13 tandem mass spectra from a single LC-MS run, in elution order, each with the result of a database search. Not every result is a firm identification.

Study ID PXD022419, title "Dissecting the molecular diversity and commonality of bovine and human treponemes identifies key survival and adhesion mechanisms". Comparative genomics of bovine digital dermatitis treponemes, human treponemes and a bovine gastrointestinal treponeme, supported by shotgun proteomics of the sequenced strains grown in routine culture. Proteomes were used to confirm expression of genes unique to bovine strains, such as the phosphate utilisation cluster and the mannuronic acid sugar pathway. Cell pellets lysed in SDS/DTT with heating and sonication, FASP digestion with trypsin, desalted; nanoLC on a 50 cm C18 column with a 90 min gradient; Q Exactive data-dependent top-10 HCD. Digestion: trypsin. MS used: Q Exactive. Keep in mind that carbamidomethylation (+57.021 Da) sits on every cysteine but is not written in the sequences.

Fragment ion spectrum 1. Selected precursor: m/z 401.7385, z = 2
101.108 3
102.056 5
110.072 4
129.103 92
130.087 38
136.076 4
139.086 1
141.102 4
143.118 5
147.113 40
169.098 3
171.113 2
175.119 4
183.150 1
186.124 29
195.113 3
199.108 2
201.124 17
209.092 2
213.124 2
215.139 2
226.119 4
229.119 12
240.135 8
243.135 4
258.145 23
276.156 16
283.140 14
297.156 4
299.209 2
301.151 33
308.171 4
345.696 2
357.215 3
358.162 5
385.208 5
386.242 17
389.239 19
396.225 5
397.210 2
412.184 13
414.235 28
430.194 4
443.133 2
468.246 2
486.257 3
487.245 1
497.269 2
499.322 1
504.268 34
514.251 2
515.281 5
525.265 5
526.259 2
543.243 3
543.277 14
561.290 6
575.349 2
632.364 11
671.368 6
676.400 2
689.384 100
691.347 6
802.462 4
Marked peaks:
y1	147.11
y2	276.16
y3	389.24
y4	504.27
y5	632.36
y6	689.38
b2	171.11
b3	299.21
b4	414.24
y1-H2O	129.10
y1-NH3	130.09
y2-H2O	258.15
y4-H2O	486.26
y4-NH3	487.25
y5-NH3 2+	308.17
y6-H2O	671.37
b4-H2O	396.23
b4-NH3	397.21
b4-NH3 2+	199.11
a2	143.12
a4	386.24
internal GK	186.12
internal DI-CO	201.12
internal IE-CO	215.14
internal DI	229.12
internal IE	243.14
internal GKD	301.15
internal KDI	357.22
internal DIE	358.16
K immonium	101.11
E immonium	102.06
Ranked matches:
1) IGKDIEK (confidence 0.99)

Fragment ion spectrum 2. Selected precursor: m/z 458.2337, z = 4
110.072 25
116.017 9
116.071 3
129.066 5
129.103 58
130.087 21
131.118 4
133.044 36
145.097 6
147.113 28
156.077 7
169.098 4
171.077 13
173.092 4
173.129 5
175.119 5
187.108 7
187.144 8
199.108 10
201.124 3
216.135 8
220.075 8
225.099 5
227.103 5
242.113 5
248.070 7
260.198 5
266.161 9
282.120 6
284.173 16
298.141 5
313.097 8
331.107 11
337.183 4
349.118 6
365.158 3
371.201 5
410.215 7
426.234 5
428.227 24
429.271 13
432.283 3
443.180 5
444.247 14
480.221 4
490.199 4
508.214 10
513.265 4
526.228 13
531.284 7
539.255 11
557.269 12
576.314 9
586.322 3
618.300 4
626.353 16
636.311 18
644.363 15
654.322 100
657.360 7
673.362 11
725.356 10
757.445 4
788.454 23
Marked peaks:
y1	147.11
y2	284.17
y3	371.20
y4	428.23
y5	557.27
y6	654.32
y7	725.36
b2	201.12
b4	444.25
b6	644.36
b7	757.45
y1-H2O	129.10
y1-NH3	130.09
y2-H2O	266.16
y4-H2O	410.22
y5-H2O	539.26
y6-H2O	636.31
b4-H2O	426.23
b6-H2O	626.35
a2	173.13
internal TA-CO	145.10
internal AP	169.10
internal TA	173.09
internal PE-CO	199.11
internal SK	216.14
internal CS-CO	220.08
internal SH	225.10
internal PE	227.10
internal CS	248.07
internal GSH	282.12
internal APE	298.14
internal CST-H2O	331.11
internal CST	349.12
internal PEGSH	508.21
H immonium	110.07
C(cam) immonium	133.04
Ranked matches:
1) ISKDVTICSTAPEGSHK (confidence 0.99)
Likely co-fragmented peptide: KGLADTALK/2 at m/z 458.78, with y2 260.20, y4 432.28, b6 586.32, b7 657.36, y8 788.45

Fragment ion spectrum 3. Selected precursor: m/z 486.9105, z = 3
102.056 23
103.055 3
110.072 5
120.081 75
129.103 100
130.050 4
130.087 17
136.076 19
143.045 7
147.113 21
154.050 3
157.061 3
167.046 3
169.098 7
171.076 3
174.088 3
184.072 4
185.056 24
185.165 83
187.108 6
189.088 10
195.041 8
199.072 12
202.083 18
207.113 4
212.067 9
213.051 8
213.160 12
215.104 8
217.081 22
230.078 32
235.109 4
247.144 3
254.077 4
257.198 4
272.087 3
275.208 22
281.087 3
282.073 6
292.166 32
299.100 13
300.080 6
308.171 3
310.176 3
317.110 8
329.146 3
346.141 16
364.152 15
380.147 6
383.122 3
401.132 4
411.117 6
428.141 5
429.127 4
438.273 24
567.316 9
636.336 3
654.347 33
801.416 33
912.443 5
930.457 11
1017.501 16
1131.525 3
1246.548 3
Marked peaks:
y1	147.11
y2	275.21
y3	438.27
y4	567.32
y5	654.35
y6	801.42
y7	930.46
y8	1017.50
y9	1131.53
y10	1246.55
b2	213.16
y1-H2O	129.10
y1-NH3	130.09
y2-H2O	257.20
y5-H2O	636.34
y7-H2O	912.44
b3-H2O	310.18
a2	185.17
internal NS-CO	174.09
internal NS-H2O	184.07
internal VD-CO	187.11
internal SE-CO	189.09
internal SE-H2O	199.07
internal NS	202.08
internal FS-CO	207.11
internal VD	215.10
internal SE	217.08
internal DN	230.08
internal FS	235.11
internal YK	292.17
internal DNS-H2O	299.10
internal DNS	317.11
internal VDN	329.15
internal SEF-H2O	346.14
internal SEF	364.15
internal SEY	380.15
E immonium	102.06
F immonium	120.08
Y immonium	136.08
Ranked matches:
1) LVDNSEFSEYKK (confidence 0.99)

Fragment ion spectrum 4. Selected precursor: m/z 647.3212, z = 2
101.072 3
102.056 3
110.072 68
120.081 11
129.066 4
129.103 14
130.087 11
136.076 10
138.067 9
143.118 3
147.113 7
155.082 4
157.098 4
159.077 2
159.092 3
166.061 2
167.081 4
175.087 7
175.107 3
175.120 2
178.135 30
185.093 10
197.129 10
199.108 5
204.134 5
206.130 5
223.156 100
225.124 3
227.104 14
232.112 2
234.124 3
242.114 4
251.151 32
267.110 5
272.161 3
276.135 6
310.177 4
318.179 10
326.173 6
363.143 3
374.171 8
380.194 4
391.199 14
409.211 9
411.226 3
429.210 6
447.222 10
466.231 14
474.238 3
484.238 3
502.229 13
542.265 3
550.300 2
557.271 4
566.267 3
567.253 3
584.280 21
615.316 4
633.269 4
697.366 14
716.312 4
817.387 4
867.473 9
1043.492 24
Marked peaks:
y1	147.11
y2	310.18
y3	411.23
y4	542.27
y6	817.39
y8	1043.49
b2	251.15
y1-H2O	129.10
y1-NH3	130.09
a2	223.16
internal PE-CO	199.11
internal PE	227.10
internal FQ	276.14
internal PEF	374.17
internal PEFQ	502.23
internal PEFQM	633.27
Q immonium	101.07
E immonium	102.06
H immonium	110.07
F immonium	120.08
Y immonium	136.08
Ranked matches:
1) HIPEFQMTYK (confidence 0.99)

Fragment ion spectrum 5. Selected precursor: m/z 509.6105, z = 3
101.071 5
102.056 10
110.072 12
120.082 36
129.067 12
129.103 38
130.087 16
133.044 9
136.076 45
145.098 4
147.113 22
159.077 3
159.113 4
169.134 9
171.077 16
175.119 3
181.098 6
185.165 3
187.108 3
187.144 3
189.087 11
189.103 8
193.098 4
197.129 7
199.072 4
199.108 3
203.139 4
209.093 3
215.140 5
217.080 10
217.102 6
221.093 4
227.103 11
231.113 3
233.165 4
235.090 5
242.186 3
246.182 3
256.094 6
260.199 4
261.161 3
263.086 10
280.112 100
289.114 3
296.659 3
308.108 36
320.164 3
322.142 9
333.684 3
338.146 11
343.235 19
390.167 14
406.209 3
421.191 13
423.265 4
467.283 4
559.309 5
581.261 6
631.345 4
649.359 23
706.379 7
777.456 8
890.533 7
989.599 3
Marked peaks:
y1	147.11
y2	260.20
y3	423.27
y5	649.36
y6	777.46
y7	890.53
y8	989.60
b2	217.08
y1-H2O	129.10
y1-NH3	130.09
y2-H2O	242.19
y5-H2O	631.35
b2-H2O	199.07
a2	189.09
internal GYV	320.16
internal TGY	322.14
internal PEY	390.17
E immonium	102.06
Y immonium	136.08
Ranked matches:
1) TDTGYVIKPEYLK (confidence 0.99)
Likely co-fragmented peptide: AEHVSGLEFTDPVK/3 at m/z 510.26, with y2 246.18, b3 338.15, y3 343.24, y5 559.31, y6 706.38

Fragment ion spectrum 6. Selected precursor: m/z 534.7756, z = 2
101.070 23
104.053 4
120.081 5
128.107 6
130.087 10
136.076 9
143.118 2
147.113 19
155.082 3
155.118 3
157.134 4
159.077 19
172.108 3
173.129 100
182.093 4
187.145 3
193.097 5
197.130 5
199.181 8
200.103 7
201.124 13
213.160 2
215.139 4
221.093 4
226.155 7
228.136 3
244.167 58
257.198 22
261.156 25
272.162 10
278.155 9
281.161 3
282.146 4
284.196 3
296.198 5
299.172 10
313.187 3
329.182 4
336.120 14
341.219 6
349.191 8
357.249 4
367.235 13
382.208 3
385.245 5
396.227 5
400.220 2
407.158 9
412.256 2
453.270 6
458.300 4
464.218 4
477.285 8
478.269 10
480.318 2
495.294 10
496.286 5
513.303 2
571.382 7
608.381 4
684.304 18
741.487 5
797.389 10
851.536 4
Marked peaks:
y1	147.11
y2	278.16
y3	349.19
y4	464.22
y6	684.30
y7	797.39
b2	159.08
b3	272.16
b4	385.25
y1-NH3	130.09
b4-H2O	367.24
a3	244.17
internal LLG	284.20
internal GYD	336.12
internal GYDA	407.16
M immonium	104.05
Y immonium	136.08
Ranked matches:
1) SALLGYDAMK (confidence 0.99)
Likely co-fragmented peptide: TVQAVLTIPK/2 at m/z 535.34, with b2 201.12, b3 329.18, y3 357.25, b4 400.22, y4 458.30, y5 571.38, y7 741.49

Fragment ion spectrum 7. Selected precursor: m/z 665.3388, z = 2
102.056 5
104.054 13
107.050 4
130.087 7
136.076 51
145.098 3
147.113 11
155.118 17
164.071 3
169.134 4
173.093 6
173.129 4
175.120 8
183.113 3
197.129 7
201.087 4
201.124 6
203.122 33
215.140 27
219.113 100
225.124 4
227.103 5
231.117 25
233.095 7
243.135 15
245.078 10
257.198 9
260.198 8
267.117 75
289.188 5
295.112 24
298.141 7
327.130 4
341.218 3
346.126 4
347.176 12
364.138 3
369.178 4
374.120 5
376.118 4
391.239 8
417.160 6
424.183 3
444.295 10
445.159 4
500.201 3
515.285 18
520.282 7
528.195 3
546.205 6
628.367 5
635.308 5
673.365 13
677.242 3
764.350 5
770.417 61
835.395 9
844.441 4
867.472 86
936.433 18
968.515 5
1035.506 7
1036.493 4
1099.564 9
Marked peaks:
y1	175.12
y4	444.30
y7	673.37
y8	770.42
y9	867.47
y10	968.52
y11	1099.56
b2	231.12
a2	203.12
internal PGGD	327.13
internal MMT-H2O	346.13
internal MMT	364.14
internal PPGGD	424.18
M immonium	104.05
Ranked matches:
1) VMMTPPGGDVIGR (confidence 0.99)
Likely co-fragmented peptide: YMVTAEDEMLK/2 at m/z 665.31, with y1 147.11, y2 260.20, b2 295.11, y3 391.24, y4 520.28, y5 635.31, y6 764.35, y7 835.40, y8 936.43, y9 1035.51

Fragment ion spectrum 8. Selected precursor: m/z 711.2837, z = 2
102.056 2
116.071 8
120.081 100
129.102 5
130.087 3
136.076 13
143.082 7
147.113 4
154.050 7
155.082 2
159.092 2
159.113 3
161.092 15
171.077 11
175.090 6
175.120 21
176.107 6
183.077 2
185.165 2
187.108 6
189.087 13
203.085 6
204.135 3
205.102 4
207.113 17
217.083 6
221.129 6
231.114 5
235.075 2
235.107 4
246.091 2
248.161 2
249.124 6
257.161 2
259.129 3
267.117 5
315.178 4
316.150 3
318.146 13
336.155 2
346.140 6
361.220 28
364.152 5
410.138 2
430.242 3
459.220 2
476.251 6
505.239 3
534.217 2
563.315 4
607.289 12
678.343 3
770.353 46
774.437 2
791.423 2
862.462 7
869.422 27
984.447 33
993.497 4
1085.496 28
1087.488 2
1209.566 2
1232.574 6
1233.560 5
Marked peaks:
y1	147.11
y2	204.14
y4	505.24
y1-H2O	129.10
y1-NH3	130.09
y2-NH3	187.11
E immonium	102.06
F immonium	120.08
W immonium	159.09
Ranked matches:
1) SMGFM[Oxidation]MSEWDGK (confidence 0.35)
2) SMGFMM[Oxidation]SEWDGK (confidence 0.30)
3) SM[Oxidation]GFMMSEWDGK (confidence 0.25)
The site of the modification is ambiguous.

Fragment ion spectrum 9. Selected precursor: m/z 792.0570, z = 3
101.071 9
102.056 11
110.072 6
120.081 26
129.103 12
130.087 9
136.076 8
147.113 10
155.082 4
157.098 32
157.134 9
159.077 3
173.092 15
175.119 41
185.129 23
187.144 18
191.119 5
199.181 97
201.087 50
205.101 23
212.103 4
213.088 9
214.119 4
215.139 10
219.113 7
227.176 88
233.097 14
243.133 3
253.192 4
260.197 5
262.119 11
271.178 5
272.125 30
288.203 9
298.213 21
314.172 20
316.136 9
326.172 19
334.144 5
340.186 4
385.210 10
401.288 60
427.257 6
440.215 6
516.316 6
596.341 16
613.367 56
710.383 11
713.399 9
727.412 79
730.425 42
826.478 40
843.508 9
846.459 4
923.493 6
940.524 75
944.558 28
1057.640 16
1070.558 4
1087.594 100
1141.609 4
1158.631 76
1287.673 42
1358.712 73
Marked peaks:
y1	147.11
y2	260.20
y8	846.46
b2	233.10
b3	334.14
y1-H2O	129.10
y1-NH3	130.09
b3-H2O	316.14
a2	205.10
E immonium	102.06
H immonium	110.07
Ranked matches:
1) TMTIETAEEANHSIGTIDEALK (confidence 0.60)

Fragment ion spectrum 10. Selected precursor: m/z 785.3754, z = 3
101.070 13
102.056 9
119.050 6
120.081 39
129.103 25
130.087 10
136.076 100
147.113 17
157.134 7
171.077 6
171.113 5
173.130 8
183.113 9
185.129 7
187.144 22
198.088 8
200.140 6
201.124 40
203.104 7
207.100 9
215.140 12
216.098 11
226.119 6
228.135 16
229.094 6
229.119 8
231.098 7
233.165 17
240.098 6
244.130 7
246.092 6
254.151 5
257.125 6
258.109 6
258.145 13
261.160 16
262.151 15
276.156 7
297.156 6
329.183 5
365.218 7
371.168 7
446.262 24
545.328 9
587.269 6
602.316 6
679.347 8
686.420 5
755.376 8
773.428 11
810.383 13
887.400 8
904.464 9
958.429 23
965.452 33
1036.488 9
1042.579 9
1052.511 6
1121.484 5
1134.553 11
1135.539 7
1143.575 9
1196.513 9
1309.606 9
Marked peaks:
y1	147.11
y2	276.16
y4	446.26
y5	545.33
y7	773.43
y8	904.46
y10	1134.55
b2	229.12
b5	587.27
b7	887.40
b8	958.43
b9	1121.48
y1-H2O	129.10
y1-NH3	130.09
y2-H2O	258.15
a2	201.12
E immonium	102.06
Y immonium	136.08
Ranked matches:
1) DIDKDWNAYVTEMNNVGIEK (confidence 0.99)
Likely co-fragmented peptide: DKGSTILSLQEQEIMNAEFAK/3 at m/z 784.73, with b2 244.13, y3 365.22, b6 602.32, y6 679.35, y7 810.38, y9 1052.51, y11 1309.61

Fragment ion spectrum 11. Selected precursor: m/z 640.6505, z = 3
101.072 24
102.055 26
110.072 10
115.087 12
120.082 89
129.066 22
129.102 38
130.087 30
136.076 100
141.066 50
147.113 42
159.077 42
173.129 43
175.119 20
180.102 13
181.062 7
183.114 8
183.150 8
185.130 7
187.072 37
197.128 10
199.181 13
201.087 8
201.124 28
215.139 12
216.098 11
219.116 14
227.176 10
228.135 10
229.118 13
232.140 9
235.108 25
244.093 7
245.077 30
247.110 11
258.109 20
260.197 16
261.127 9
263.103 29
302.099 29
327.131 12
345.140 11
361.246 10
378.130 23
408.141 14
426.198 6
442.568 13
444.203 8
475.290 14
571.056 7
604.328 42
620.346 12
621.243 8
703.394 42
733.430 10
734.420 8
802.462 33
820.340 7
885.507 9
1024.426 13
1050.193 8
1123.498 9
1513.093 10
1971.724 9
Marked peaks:
y1	175.12
y2	232.14
y5	621.24
y7	820.34
y9	1024.43
y10	1123.50
b2	129.07
b3	258.11
a2	101.07
E immonium	102.06
F immonium	120.08
Ranked matches:
1) GAEILAELVGFAQNCDGR (confidence 0.90)

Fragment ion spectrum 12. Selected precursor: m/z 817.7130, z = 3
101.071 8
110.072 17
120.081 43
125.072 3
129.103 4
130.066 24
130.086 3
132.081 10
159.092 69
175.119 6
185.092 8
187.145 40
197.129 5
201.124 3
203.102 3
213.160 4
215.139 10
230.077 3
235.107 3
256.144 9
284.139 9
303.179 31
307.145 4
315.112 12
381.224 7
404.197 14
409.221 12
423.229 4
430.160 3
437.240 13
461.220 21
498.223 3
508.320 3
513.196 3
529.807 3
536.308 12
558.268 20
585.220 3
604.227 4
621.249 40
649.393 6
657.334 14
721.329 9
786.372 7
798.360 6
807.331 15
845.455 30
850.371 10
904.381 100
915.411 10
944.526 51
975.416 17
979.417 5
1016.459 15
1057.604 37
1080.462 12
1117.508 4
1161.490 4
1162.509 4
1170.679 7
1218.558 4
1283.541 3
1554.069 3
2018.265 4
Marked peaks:
y2	307.15
y3	404.20
y4	461.22
y5	621.25
y6	807.33
y7	904.38
y8	975.42
y9	1161.49
b2	215.14
y1-H2O	129.10
y1-NH3	130.09
y5-NH3	604.23
b2-H2O	197.13
b5-NH3	498.22
b8-H2O	798.36
a2	187.15
internal LV	213.16
internal ND	230.08
internal PW-CO	256.14
internal PW	284.14
internal CGP	315.11
internal NDAE	430.16
F immonium	120.08
W immonium	159.09
Ranked matches:
1) TINDAETALVDFWAPWCGPCK (confidence 0.90)
Likely co-fragmented peptide: SLAHPPLEVLITTTEEVGM[Oxidation]DGAR/3 at m/z 818.09, with y1 175.12, b2 201.12, y3 303.18, b4 409.22, y7 721.33, b8 845.46, y8 850.37, b9 944.53, y9 979.42, b10 1057.60, y10 1080.46

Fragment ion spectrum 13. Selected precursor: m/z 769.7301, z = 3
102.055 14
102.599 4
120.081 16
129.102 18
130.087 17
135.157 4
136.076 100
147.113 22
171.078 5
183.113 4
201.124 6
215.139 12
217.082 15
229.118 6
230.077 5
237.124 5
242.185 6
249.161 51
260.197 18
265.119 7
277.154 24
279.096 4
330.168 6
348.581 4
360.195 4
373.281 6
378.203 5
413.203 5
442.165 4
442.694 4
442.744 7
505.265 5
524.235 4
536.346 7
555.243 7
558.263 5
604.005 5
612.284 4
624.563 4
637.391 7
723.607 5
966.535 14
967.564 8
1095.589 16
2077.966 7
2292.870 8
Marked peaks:
y1	147.11
y2	260.20
y3	373.28
y4	536.35
y5	637.39
y9	1095.59
b2	277.15
b4	555.24
y1-H2O	129.10
y1-NH3	130.09
y2-H2O	242.19
a2	249.16
internal DL-CO	201.12
internal LT	215.14
internal TD	217.08
internal DL	229.12
internal DN	230.08
internal TY-CO	237.12
internal TY	265.12
internal YD	279.10
internal DLT	330.17
internal LTY	378.20
E immonium	102.06
Y immonium	136.08
Ranked matches:
1) LYYDLTTDNIESELTYLLK (confidence 0.99)